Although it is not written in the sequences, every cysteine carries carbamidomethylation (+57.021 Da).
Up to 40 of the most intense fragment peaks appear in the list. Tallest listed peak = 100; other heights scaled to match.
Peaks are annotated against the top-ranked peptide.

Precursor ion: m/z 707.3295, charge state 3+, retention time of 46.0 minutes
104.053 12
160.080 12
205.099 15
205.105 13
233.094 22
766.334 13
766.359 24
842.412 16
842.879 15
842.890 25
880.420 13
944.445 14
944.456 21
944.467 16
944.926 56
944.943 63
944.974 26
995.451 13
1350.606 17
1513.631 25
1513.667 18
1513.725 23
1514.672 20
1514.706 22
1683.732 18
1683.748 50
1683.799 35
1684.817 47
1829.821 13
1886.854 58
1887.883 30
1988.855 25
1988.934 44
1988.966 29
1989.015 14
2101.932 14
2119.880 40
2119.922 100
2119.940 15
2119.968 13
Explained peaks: 766.359 is y6 | 880.420 is y7 +N | 1350.606 is y11 | 1513.667 is y12 +Y | 1683.799 is y14 +GL | 842.412 is y14++ | 1887.883 is y16 +GF | 944.445 is y16++ | 1988.934 is y17 +T | 233.094 is b2 +MT | 995.451 is b9-H2O | 205.099 is a2 | 2119.968 is prec | 104.053 is immonium M | 1514.672 is y12 iso1
Sequence: MTGFGLYN[Deamidated]QNINPDHNQR - 30%; else MTGFGLYNQ[Deamidated]NINPDHNQR - 15%; else MTGFGLYNQN[Deamidated]INPDHNQR - 15%
Positional isomers that this scan does not fully resolve.

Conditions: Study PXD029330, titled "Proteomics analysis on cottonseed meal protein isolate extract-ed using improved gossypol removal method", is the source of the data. Sampled organism(s): Gossypium hirsutum. Conditions of this sample: material: cottonseed meal protein isolate; treatment: gossypol removal (phosphoric acid in ethanol). The peptides result from digestion with trypsin. The mass spectrometer was TripleTOF 6600.